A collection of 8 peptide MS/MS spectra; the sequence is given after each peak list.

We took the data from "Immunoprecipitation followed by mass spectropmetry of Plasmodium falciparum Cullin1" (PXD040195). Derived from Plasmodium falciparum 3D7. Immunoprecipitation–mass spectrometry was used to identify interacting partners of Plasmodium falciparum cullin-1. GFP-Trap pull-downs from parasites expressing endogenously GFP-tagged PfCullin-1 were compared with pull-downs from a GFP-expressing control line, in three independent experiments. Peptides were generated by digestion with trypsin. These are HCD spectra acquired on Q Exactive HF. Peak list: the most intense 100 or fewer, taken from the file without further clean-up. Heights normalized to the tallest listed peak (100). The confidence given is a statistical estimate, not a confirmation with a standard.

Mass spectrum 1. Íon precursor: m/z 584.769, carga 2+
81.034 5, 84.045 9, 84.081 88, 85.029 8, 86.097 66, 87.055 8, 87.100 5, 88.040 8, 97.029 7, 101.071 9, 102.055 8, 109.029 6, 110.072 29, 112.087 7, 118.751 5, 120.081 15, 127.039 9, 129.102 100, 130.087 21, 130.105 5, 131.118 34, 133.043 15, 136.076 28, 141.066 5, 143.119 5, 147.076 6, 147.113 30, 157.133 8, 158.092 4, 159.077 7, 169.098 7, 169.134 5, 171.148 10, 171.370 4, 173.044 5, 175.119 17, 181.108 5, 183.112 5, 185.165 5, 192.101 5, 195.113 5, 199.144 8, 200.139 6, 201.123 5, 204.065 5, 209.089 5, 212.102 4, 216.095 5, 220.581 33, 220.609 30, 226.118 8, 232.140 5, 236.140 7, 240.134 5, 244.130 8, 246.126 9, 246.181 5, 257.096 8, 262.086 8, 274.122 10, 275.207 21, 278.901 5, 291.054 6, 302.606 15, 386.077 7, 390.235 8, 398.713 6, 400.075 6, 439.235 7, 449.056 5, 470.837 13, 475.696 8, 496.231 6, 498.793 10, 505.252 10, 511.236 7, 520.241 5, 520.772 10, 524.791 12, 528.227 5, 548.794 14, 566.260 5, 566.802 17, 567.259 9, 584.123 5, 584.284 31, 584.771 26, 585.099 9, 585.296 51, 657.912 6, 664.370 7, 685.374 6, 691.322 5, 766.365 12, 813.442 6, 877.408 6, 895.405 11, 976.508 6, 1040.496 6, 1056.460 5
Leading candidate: LC[+57.0215]ENFDDKK
Estimated probability: 99%
Other possibilities: nothing close
PTMs: carbamidomethylation on C2
Residues whose order the peaks leave open: N4-F5
Peak identities: y(1) 147.113; y(2) 275.207; y(3) 390.235; y(4) 505.252; y(6) 766.365; y(7) 895.405; y(8)++ 528.227; b(2) 274.122; y(1)-H2O 129.102; y(1)-NH3 130.087; y(4)-H2O++ 244.130; y(7)-H2O 877.408; a(2) 246.126; precursor++ 584.771; E-H2O immonium 84.045; K-NH3 immonium 84.081; L/I immonium 86.097; N immonium 87.055; D immonium 88.040; E immonium 102.055; F immonium 120.081; C(cam) immonium 133.043; L/I immonium 13C 87.100; y(1)-H2O 13C 130.105

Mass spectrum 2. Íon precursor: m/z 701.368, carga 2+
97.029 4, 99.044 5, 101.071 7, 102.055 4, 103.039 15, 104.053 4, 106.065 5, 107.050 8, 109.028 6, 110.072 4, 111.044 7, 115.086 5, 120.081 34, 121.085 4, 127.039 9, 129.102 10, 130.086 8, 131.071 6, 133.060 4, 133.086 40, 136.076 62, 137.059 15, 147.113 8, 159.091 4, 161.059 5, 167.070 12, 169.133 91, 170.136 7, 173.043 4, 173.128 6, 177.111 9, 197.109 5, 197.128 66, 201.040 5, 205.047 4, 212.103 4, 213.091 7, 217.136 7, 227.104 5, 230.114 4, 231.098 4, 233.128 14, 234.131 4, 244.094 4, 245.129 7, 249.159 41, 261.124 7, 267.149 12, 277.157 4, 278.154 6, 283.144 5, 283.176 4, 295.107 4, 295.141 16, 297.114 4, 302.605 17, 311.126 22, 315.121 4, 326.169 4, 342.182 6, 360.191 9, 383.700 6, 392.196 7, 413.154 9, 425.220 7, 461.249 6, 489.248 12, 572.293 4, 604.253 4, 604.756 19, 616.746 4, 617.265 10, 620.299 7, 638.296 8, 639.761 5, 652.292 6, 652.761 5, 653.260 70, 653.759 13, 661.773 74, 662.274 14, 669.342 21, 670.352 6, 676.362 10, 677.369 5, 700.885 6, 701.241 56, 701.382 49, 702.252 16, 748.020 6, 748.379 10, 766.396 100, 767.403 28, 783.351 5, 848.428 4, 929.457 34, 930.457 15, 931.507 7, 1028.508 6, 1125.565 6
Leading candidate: YIPVYPPFFMK
Estimated probability: 99%
Other possibilities: nothing close
PTMs: none
Residues whose order the peaks leave open: Y1-I2, P3-V4
Peak identities: y(1) 147.113; y(2) 278.154; y(3) 425.220; y(4) 572.293; y(5) 669.342; y(6) 766.396; y(6)++ 383.700; y(7) 929.457; y(9) 1125.565; b(2) 277.157; y(1)-H2O 129.102; y(1)-NH3 130.086; y(2)-NH3 261.124; a(2) 249.159; internal PPF 342.182; internal PVY 360.191; internal PFF 392.196; internal PPFF 489.248; M immonium 104.053; F immonium 120.081; Y immonium 136.076; F immonium 13C 121.085; y(6) 13C 767.403; y(7) 13C 930.457

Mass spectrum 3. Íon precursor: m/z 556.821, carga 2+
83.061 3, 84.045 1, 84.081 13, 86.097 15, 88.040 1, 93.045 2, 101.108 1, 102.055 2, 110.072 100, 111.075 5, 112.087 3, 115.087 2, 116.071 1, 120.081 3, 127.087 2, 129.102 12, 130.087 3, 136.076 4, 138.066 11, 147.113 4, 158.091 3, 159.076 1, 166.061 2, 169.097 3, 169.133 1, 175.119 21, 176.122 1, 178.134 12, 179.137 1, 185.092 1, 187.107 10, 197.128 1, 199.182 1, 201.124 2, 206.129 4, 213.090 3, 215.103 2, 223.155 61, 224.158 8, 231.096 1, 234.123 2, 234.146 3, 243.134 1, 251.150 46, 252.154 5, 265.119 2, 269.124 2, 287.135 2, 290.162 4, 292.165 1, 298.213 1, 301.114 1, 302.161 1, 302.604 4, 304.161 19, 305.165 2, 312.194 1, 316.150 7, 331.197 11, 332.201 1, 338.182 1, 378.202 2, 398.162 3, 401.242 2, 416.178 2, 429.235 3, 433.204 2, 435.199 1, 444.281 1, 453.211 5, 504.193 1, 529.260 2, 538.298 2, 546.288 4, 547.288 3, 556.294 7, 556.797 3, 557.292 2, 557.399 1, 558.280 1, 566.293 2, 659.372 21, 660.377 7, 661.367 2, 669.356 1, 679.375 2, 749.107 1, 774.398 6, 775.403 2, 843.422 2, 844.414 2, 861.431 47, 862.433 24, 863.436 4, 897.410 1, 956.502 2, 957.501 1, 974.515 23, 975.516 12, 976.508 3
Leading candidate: KYTYLIPSK
Estimated probability: 90%
Other possibilities: nothing close
PTMs: none
Residues whose order the peaks leave open: K1-Y2, T3-L5
Peak identities: y(1) 147.113; y(2) 234.146; y(3) 331.197; y(4) 444.281; b(2) 292.165; b(5) 669.356; y(1)-H2O 129.102; y(1)-NH3 130.087; a(1) 101.108; K-NH3 immonium 84.081; L/I immonium 86.097; Y immonium 136.076; y(3) 13C 332.201

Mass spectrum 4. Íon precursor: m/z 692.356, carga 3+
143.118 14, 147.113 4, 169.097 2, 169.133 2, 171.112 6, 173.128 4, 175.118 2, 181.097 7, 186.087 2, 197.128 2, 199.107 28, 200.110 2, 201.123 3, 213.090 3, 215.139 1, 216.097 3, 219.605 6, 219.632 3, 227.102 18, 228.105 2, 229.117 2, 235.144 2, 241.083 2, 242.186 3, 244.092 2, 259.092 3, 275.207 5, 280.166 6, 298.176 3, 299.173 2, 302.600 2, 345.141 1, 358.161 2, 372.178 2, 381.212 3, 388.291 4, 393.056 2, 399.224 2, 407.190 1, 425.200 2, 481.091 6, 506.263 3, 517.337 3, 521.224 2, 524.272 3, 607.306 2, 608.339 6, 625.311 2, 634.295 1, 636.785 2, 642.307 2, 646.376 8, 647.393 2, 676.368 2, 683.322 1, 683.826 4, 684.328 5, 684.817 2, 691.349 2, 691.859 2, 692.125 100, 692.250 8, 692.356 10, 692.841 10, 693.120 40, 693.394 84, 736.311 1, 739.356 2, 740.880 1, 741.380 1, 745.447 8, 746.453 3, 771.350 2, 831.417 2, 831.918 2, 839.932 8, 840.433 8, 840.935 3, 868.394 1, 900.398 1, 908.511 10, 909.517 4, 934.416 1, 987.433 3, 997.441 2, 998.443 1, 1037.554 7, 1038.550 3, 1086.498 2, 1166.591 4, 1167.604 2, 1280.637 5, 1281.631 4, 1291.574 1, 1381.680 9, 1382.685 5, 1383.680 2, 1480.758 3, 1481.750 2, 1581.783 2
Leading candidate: GLPEPTVTNEEYVEELKK
Estimated probability: 99%
Other possibilities: nothing close
PTMs: none
Residues whose order the peaks leave open: G1-L2, P3-E4
Peak identities: y(1) 147.113; y(2) 275.207; y(3) 388.291; y(4) 517.337; y(5) 646.376; y(6) 745.447; y(7) 908.511; y(8) 1037.554; y(9) 1166.591; y(10) 1280.637; y(11) 1381.680; y(12) 1480.758; y(12)++ 740.880; y(13) 1581.783; y(14)++ 839.932; b(2) 171.112; y(14)-NH3++ 831.417; b(7)-H2O 676.368; a(2) 143.118; precursor+++ 692.356; internal PTV-H2O 280.166; internal PTV 298.176; internal TNE 345.141; internal VEE 358.161; internal EEL 372.178; internal PTVT 399.224; internal PEPT 425.200; internal EEYV 521.224; internal PEPTV 524.272; internal PTVTNE 642.307; y(12)++ 13C 741.380; y(6) 13C 746.453; y(14)-NH3++ 13C 831.918; y(14)++ 13C 840.433; y(14)++ 13C2 840.935; y(7) 13C 909.517; y(8) 13C 1038.550; y(9) 13C 1167.604; y(10) 13C 1281.631; y(11) 13C 1382.685; y(11) 13C2 1383.680; y(12) 13C 1481.750

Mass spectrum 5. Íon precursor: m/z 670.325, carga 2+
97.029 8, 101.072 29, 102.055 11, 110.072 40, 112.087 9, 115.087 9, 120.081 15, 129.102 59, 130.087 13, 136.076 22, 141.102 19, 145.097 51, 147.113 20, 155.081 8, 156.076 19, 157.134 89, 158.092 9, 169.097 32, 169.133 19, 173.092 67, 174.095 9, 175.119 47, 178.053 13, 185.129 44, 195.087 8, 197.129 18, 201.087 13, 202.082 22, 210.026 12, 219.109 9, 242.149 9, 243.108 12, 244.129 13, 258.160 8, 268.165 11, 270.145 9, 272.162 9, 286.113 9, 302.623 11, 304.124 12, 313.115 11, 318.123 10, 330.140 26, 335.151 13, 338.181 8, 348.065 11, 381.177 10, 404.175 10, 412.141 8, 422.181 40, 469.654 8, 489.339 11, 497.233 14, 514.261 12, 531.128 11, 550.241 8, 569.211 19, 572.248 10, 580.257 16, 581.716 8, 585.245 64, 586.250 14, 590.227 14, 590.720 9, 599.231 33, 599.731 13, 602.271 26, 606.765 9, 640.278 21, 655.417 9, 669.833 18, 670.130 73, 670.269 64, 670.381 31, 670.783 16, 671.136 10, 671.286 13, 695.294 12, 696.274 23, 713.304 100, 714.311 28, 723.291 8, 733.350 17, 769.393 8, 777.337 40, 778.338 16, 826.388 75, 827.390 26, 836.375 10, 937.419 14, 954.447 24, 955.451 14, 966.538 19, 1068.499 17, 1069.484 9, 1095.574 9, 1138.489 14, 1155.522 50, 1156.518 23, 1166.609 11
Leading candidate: ALSNQIQYSC[+57.0215]R
Estimated probability: 99%
Other possibilities: nothing close
PTMs: carbamidomethylation on C10
Residues whose order the peaks leave open: A1-L2
Peak identities: y(1) 175.119; y(2) 335.151; y(3) 422.181; y(4) 585.245; y(5) 713.304; y(6) 826.388; y(7) 954.447; y(8) 1068.499; y(9) 1155.522; b(2) 185.129; b(3) 272.162; b(5) 514.261; y(1)-NH3 158.092; y(2)-NH3 318.123; y(3)-H2O 404.175; y(5)-H2O 695.294; y(5)-NH3 696.274; y(7)-NH3 937.419; y(9)-NH3 1138.489; b(5)-NH3 497.233; a(2) 157.134; internal SNQ 330.140; Q immonium 101.072; R-NH3 immonium 112.087; Y immonium 136.076; y(4) 13C 586.250; y(5) 13C 714.311; y(6) 13C 827.390; y(7) 13C 955.451; y(9) 13C 1156.518

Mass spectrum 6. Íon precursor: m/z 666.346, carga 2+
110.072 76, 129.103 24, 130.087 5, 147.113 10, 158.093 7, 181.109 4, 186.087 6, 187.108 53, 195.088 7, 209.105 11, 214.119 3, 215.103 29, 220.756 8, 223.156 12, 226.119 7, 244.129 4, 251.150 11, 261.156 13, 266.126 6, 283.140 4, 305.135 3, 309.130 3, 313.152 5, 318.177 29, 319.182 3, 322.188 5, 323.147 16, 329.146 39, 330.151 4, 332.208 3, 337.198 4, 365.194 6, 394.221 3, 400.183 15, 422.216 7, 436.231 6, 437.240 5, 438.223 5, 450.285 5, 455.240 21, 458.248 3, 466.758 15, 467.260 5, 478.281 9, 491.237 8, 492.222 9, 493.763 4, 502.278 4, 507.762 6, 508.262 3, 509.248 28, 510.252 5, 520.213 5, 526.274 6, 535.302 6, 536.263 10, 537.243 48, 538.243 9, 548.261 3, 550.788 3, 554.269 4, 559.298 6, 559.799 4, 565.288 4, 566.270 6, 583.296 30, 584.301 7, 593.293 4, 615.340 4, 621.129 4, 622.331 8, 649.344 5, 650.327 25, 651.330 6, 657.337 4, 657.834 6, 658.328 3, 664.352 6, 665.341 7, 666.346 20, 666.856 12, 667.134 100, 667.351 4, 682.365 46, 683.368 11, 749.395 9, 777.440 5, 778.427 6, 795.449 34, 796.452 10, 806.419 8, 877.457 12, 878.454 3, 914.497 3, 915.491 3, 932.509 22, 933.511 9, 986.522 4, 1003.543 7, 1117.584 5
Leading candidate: DVNAHIVGAHGNK
Estimated probability: 99%
Other possibilities: nothing close
PTMs: none
Residues whose order the peaks leave open: D1-V2
Peak identities: y(1) 147.113; y(2) 261.156; y(3) 318.177; y(4) 455.240; y(5) 526.274; y(6) 583.296; y(7) 682.365; y(8) 795.449; y(9) 932.509; y(9)++ 466.758; y(10) 1003.543; y(10)++ 502.278; y(11) 1117.584; y(11)++ 559.298; b(2) 215.103; b(3) 329.146; b(4) 400.183; b(5) 537.243; b(6) 650.327; b(7) 749.395; b(8) 806.419; b(9) 877.457; b(10)++ 507.762; b(12)++ 593.293; y(1)-H2O 129.103; y(1)-NH3 130.087; y(2)-NH3 244.129; y(5)-NH3 509.248; y(6)-NH3 566.270; y(8)-NH3 778.427; y(9)-NH3++ 458.248; y(10)-NH3 986.522; y(10)-NH3++ 493.763; y(11)-NH3++ 550.788; b(5)-NH3 520.213; a(2) 187.108; a(6) 622.331; precursor-H2O++ 657.337; precursor-NH3++ 657.834; precursor++ 666.346; internal NA-CO 158.093; internal AH-CO 181.109; internal NA 186.087; internal HG 195.088; internal AH 209.105; internal VN 214.119; internal HI-CO 223.156; internal HI 251.150; internal GAH 266.126; internal HGN 309.130; internal AHI 322.188; internal NAH 323.147; internal VGAH 365.194; internal VNAH 422.216; internal NAHI 436.231; H immonium 110.072; y(3) 13C 319.182; b(3) 13C 330.151; y(9)++ 13C 467.260; b(10)++ 13C 508.262; y(5)-NH3 13C 510.252; b(5) 13C 538.243; y(11)++ 13C 559.799; y(6) 13C 584.301; b(6) 13C 651.330; y(7) 13C 683.368; y(8) 13C 796.452; b(9) 13C 878.454; y(9) 13C 933.511

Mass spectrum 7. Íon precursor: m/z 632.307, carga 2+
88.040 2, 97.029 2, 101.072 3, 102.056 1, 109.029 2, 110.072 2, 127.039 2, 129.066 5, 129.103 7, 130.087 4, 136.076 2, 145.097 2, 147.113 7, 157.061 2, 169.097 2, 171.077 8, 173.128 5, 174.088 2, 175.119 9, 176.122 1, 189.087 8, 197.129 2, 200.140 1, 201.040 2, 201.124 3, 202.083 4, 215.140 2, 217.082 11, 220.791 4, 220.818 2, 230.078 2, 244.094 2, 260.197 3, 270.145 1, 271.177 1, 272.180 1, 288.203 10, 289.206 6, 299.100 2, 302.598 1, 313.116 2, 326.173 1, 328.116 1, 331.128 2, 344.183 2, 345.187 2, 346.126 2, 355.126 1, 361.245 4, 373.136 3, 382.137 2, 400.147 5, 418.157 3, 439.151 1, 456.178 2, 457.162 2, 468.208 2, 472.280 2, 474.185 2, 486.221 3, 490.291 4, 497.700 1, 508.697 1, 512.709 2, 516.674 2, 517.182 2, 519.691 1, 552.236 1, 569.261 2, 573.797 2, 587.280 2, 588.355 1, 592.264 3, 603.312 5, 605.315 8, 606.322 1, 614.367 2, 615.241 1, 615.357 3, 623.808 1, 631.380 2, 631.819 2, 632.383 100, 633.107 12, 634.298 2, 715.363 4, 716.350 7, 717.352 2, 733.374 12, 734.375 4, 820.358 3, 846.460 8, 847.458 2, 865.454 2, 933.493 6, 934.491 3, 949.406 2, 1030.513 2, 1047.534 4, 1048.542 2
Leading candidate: TDNSIQDETLK
Estimated probability: 99%
Other possibilities: nothing close
PTMs: none
Residues whose order the peaks leave open: T1-D2
Peak identities: y(1) 147.113; y(2) 260.197; y(3) 361.245; y(4) 490.291; y(5) 605.315; y(6) 733.374; y(7) 846.460; y(8) 933.493; y(9) 1047.534; b(2) 217.082; b(3) 331.128; b(4) 418.157; y(1)-H2O 129.103; y(1)-NH3 130.087; y(4)-H2O 472.280; y(6)-H2O 715.363; y(6)-NH3 716.350; y(9)-NH3 1030.513; b(3)-H2O 313.116; b(4)-H2O 400.147; a(2) 189.087; internal ETL-H2O 326.173; internal DET-H2O 328.116; internal ETL 344.183; internal DET 346.126; internal QDE-H2O 355.126; internal QDE 373.136; internal QDET 474.185; internal IQDE 486.221; D immonium 88.040; Q immonium 101.072; E immonium 102.056; y(5) 13C 606.322; y(6)-NH3 13C 717.352; y(6) 13C 734.375; y(7) 13C 847.458; y(8) 13C 934.491; y(9) 13C 1048.542

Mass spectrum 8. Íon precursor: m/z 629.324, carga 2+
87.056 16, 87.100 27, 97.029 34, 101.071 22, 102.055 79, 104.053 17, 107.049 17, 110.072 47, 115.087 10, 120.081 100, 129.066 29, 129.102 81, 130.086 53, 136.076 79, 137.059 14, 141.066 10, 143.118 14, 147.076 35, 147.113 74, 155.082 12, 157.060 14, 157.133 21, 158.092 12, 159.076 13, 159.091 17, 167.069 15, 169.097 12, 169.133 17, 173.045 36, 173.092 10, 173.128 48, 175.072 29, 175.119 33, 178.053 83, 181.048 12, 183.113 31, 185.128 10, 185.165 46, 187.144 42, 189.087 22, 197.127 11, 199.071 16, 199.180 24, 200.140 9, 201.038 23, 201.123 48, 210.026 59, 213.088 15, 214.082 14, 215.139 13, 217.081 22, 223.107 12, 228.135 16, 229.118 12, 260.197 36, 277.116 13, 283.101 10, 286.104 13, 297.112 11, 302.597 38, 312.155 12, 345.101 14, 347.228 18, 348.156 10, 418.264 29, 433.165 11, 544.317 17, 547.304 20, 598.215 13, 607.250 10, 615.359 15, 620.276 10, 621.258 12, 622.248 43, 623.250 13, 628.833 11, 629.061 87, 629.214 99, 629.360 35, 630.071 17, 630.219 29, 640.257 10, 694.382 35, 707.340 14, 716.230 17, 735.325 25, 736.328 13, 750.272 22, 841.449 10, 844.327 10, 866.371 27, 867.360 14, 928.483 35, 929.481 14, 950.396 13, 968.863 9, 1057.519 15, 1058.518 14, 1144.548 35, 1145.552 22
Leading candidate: ISESFFEASLK
Estimated probability: 99%
Other possibilities: nothing close
PTMs: none
Residues whose order the peaks leave open: none
Peak identities: y(1) 147.113; y(2) 260.197; y(3) 347.228; y(4) 418.264; y(5) 547.304; y(6) 694.382; y(7) 841.449; y(8) 928.483; y(9) 1057.519; y(10) 1144.548; b(2) 201.123; y(1)-H2O 129.102; y(1)-NH3 130.086; b(2)-H2O 183.113; b(3)-H2O 312.155; a(2) 173.128; internal FEA 348.156; E immonium 102.055; F immonium 120.081; y(8) 13C 929.481; y(9) 13C 1058.518; y(10) 13C 1145.552